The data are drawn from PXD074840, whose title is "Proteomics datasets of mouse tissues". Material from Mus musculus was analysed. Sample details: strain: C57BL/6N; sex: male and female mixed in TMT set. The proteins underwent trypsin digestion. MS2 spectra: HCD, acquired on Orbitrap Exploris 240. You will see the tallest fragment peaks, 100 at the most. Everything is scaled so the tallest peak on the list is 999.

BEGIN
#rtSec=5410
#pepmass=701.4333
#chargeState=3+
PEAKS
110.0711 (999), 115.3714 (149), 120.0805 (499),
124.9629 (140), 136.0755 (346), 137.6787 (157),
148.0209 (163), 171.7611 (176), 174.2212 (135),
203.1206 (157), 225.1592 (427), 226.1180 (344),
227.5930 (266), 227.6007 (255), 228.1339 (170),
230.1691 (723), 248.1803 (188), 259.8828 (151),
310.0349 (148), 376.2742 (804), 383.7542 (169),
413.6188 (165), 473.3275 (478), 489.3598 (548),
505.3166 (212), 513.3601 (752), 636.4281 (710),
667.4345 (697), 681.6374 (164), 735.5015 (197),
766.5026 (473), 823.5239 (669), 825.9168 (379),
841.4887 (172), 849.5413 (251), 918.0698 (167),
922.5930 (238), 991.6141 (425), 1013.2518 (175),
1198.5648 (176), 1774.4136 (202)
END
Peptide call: (tmt)-VALPGVGVSMLNVFLK(tmt) (prob. 99%)
Mods: a TMT 6/10/11-plex tag on the N-terminus and a TMT 6/10/11-plex tag on K16; Calculated monoisotopic mass: 2101.2739 Da; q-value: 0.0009; Protein's organism: Mus musculus; Order not shown by the fragments: V1-L3, P4-G5, S9-L11
Ions assigned: Imm-F (120.0805), internal LN (228.1339), tag ion (230.1691), y1 (376.2742), y2 (489.3598), b3 (513.3601), y3 (636.4281), b5 (667.4345), y4 (735.5015), b6 (766.5026), b7 (823.5239), y5 (849.5413), b8 (922.5930), b9-H2O (991.6141)